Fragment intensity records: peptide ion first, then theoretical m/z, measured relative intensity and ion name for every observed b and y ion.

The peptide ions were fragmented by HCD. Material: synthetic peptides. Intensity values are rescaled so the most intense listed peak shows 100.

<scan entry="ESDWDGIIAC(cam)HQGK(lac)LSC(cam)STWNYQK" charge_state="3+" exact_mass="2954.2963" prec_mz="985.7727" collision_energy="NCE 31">
<masses>147.113 217.082 275.171 332.109 369.682 438.235 518.188 552.278 633.215 690.237 706.799 738.357 772.364 803.321 836.393 839.405 916.405 926.437 1020.457 1147.472 1219.565 1259.542 1370.118 1486.699 1543.721</masses>
<heights>56 28 55 87 7 55 17 100 3 15 3 61 11 29 5 55 5 71 25 9 83 9 37 2 23</heights>
<assignment>"y(1)" "b(2)" "y(2)" "b(3)" "y(5)^2+" "y(3)" "b(4)" "y(4)" "b(5)" "b(6)" "b(12)^2+" "y(5)" "y(12)^2+" "b(7)" "y(13)^2+" "y(6)" "b(8)" "y(7)" "y(16)^2+" "b(10)" "y(20)^2+" "b(21)^2+" "y(22)^2+" "y(11)" "y(12)"</assignment>
</scan>

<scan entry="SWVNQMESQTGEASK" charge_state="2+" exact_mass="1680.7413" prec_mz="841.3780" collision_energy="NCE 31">
<masses>147.113 234.145 274.119 305.182 373.187 434.225 468.717 487.230 491.246 534.237 592.294 598.267 615.289 655.288 704.822 720.352 746.329 807.384 875.372 936.427 962.404 1067.467 1090.462 1191.510 1195.526 1248.531 1309.569 1377.574 1408.637 1448.611</masses>
<heights>8 14 100 16 14 3 1 6 14 1 20 6 5 1 1 5 3 27 1 28 1 30 1 1 8 1 24 1 9 1</heights>
<assignment>"y(1)" "y(2)" "b(2)" "y(3)" "b(3)" "y(4)" "y(9)^2+" "b(4)" "y(5)" "y(10)^2+" "y(6)" "y(11)^2+" "b(5)" "y(12)^2+" "y(13)^2+" "y(7)" "b(6)" "y(8)" "b(7)" "y(9)" "b(8)" "y(10)" "b(9)" "b(10)" "y(11)" "b(11)" "y(12)" "b(12)" "y(13)" "b(13)"</assignment>
</scan>

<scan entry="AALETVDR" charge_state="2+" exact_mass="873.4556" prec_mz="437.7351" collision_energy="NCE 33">
<masses>143.081 175.119 256.166 290.146 490.262 619.305 732.389</masses>
<heights>60 61 12 7 73 100 83</heights>
<assignment>"b(2)" "y(1)" "b(3)" "y(2)" "y(4)" "y(5)" "y(6)"</assignment>
</scan>

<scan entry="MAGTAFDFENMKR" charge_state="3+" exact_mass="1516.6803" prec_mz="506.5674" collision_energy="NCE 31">
<masses>175.119 203.085 260.106 274.652 303.214 412.708 432.191 434.254 470.221 543.755 548.297 579.274 658.309 677.340 693.827 824.408 939.435 1086.504 1157.541</masses>
<heights>100 12 3 1 2 6 1 2 3 5 5 9 7 6 4 18 15 14 4</heights>
<assignment>"y(1)" "b(2)" "b(3)" "y(4)^2+" "y(2)" "y(6)^2+" "b(5)" "y(3)" "y(7)^2+" "y(8)^2+" "y(4)" "y(9)^2+" "y(11)^2+" "y(5)" "y(12)^2+" "y(6)" "y(7)" "y(8)" "y(9)"</assignment>
</scan>

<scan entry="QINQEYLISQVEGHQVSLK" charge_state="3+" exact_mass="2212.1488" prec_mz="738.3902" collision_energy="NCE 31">
<masses>147.113 242.150 260.197 347.229 356.193 384.722 446.297 449.243 498.777 562.807 574.356 606.323 662.865 711.415 719.407 768.436 776.357 800.938 865.460 889.441 897.479 933.971 986.510 996.547 1002.525 1124.606 1211.638 1324.722 1600.869 1639.807</masses>
<heights>58 25 19 46 47 10 19 19 2 2 14 55 39 31 34 46 15 22 26 4 66 2 28 47 5 24 100 14 7 1</heights>
<assignment>"y(1)" "b(2)" "y(2)" "y(3)" "b(3)" "y(7)^2+" "y(4)" "y(8)^2+" "y(9)^2+" "y(10)^2+" "y(5)" "y(11)^2+" "y(12)^2+" "y(6)" "y(13)^2+" "y(7)" "b(6)" "y(14)^2+" "y(15)^2+" "b(7)" "y(8)" "b(16)^2+" "y(17)^2+" "y(9)" "b(8)" "y(10)" "y(11)" "y(12)" "y(14)" "b(14)"</assignment>
</scan>

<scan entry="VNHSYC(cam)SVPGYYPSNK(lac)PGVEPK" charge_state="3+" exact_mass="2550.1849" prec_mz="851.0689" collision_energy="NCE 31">
<masses>147.113 187.108 244.166 313.679 351.178 373.208 438.210 472.277 514.275 529.298 562.801 601.273 626.351 644.333 761.304 802.901 826.467 940.510 963.428 1011.954 1027.542 1124.595 1287.658 1507.743</masses>
<heights>20 1 34 6 26 12 7 3 1 2 56 15 66 17 7 8 6 9 2 6 18 100 9 3</heights>
<assignment>"y(1)" "y(3)^2+" "y(2)" "y(6)^2+" "b(3)" "y(3)" "b(4)" "y(4)" "y(9)^2+" "y(5)" "y(10)^2+" "b(5)" "y(6)" "y(11)^2+" "b(6)" "y(14)^2+" "y(7)" "y(8)" "b(16)^2+" "b(17)^2+" "y(9)" "y(10)" "y(11)" "y(13)"</assignment>
</scan>

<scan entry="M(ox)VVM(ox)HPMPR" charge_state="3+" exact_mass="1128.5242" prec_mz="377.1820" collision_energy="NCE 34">
<masses>175.119 272.172 403.212 500.265 637.324</masses>
<heights>41 71 25 100 16</heights>
<assignment>"y(1)" "y(2)" "y(3)" "y(4)" "y(5)"</assignment>
</scan>

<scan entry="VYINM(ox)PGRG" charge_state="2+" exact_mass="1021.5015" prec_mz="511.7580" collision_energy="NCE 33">
<masses>232.140 263.139 267.129 289.162 324.150 376.223 380.692 386.215 462.224 474.242 490.266 533.250 647.293 760.377 923.440</masses>
<heights>2 74 2 4 7 3 4 79 4 2 2 28 100 97 25</heights>
<assignment>"y(2)" "b(2)" "y(5)^2+" "y(3)" "y(6)^2+" "b(3)" "y(7)^2+" "y(4)" "y(8)^2+" "b(8)^2+" "b(4)" "y(5)" "y(6)" "y(7)" "y(8)"</assignment>
</scan>

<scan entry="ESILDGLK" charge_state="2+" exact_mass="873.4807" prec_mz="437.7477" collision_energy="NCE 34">
<masses>147.113 217.082 260.197 317.218 432.245 545.329 658.413 745.445</masses>
<heights>42 5 9 70 78 100 22 11</heights>
<assignment>"y(1)" "b(2)" "y(2)" "y(3)" "y(4)" "y(5)" "y(6)" "y(7)"</assignment>
</scan>

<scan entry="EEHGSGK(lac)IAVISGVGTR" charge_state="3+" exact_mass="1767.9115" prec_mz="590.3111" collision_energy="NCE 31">
<masses>175.119 276.167 333.188 399.175 432.257 455.717 489.278 491.235 540.205 576.310 689.394 788.462 797.342 859.500 910.427 1080.532</masses>
<heights>93 100 1 5 3 3 40 13 3 31 21 29 22 5 8 4</heights>
<assignment>"y(1)" "y(2)" "y(3)" "b(7)^2+" "y(4)" "b(8)^2+" "y(5)" "b(9)^2+" "b(5)" "y(6)" "y(7)" "y(8)" "b(7)" "y(9)" "b(8)" "b(10)"</assignment>
</scan>

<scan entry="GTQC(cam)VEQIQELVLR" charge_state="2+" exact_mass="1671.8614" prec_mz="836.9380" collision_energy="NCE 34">
<masses>159.076 175.119 287.135 288.203 387.271 447.166 500.355 546.234 629.398 675.277 757.457 803.335 870.541 916.419 998.599 1127.642 1226.710 1386.741 1498.757 1514.800</masses>
<heights>5 25 9 21 18 11 19 4 16 2 49 1 39 2 43 100 43 39 3 1</heights>
<assignment>"b(2)" "y(1)" "b(3)" "y(2)" "y(3)" "b(4)" "y(4)" "b(5)" "y(5)" "b(6)" "y(6)" "b(7)" "y(7)" "b(8)" "y(8)" "y(9)" "y(10)" "y(11)" "b(13)" "y(12)"</assignment>
</scan>